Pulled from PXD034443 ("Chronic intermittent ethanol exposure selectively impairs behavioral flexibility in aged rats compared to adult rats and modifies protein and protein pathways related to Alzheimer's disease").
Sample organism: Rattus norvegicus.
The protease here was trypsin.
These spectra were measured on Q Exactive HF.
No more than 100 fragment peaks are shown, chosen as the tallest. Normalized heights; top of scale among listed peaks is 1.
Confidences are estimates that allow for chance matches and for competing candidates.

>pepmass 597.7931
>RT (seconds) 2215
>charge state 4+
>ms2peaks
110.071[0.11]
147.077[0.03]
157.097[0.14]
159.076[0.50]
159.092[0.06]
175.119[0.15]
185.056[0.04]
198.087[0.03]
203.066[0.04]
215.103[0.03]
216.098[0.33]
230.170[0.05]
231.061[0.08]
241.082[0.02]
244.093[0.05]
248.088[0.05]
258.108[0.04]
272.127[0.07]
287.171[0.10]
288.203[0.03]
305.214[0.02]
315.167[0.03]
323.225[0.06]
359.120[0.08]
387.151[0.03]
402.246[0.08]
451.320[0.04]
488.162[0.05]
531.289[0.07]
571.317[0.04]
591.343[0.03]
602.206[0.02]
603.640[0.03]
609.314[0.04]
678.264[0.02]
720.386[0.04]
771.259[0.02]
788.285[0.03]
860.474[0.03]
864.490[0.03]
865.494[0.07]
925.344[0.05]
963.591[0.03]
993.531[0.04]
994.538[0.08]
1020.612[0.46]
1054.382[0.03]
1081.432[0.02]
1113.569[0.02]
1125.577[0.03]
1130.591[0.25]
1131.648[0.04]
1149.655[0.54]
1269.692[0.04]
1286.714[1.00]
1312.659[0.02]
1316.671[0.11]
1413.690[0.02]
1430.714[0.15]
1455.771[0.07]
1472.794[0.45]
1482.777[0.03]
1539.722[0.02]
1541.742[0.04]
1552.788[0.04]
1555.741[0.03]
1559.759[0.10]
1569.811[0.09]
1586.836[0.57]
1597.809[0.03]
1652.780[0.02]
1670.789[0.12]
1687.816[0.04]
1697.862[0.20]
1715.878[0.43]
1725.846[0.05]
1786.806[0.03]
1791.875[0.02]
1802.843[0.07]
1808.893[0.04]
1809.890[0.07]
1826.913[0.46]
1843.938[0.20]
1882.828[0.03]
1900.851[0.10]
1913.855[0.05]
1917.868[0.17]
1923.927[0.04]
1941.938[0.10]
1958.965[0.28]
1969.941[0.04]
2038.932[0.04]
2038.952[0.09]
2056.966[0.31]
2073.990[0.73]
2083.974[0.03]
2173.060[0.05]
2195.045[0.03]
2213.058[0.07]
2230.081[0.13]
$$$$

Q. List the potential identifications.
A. SAGVDDQENWHEGK[+304.2071]ENIR
Chance of being right: 99%

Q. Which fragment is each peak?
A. 110.071 Imm-H; 157.097 internal-GV; 159.076 b2; 159.092 Imm-W; 175.119 y1; 198.087 b3-H2O; 203.066 internal-DD-CO; 215.103 internal-VD; 216.098 b3; 231.061 internal-DD; 244.093 internal-DQ; 258.108 internal-QE; 287.171 a4; 288.203 y2; 305.214 tag ion; 315.167 b4; 359.120 internal-DDQ; 387.151 internal-GVDD; 402.246 y3; 488.162 internal-DDQE; 531.289 y4; 963.591 y5; 1020.612 y6; 1131.648 y7-H2O; 1149.655 y7; 1269.692 y8-NH3; 1286.714 y8; 1455.771 y9-NH3; 1472.794 y9; 1569.811 y10-NH3; 1586.836 y10; 1697.862 y11-H2O; 1715.878 y11; 1826.913 y12-NH3; 1843.938 y12; 1941.938 y13-NH3; 1958.965 y13; 2056.966 y14-NH3; 2073.990 y14; 2173.060 y15; 2213.058 y16-NH3; 2230.081 y16

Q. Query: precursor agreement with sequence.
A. Computed m/z 597.7929, giving +0.3 ppm error.